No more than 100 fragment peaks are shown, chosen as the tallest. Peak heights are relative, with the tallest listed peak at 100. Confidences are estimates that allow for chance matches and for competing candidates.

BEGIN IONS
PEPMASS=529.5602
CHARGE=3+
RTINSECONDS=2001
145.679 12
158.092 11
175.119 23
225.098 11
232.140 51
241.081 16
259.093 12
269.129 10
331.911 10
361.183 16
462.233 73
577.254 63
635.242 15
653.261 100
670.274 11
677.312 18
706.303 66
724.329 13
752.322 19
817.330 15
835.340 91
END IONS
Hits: {"AGHSENGVEEDTEGR": 0.99}
Formula: C61H95N21O29; Calculated mass: 1585.6605 Da; Precursor error: -1.1 ppm; Intensity explained: 89%; From protein: Opioid growth factor receptor (OGFR, Q9NZT2); Position in protein: 493-507; Observed mass: 1585.659 Da
Peak labels:
y1-NH3: 158.092
y1: 175.119
int. HS: 225.098
y2: 232.140
int. EE-H2O: 241.081
int. EE: 259.093
y3: 361.183
y4: 462.233
y5: 577.254
b7-H2O: 635.242
b7: 653.261
y6: 706.303
b8: 752.322
y7-H2O: 817.330
y7: 835.340

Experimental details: Sample source (organism): Homo sapiens. Sample conditions: material: primary meningeal cells; extract: tryptic digest, total proteome. Digested with trypsin. The instrument in this experiment was Q Exactive HF.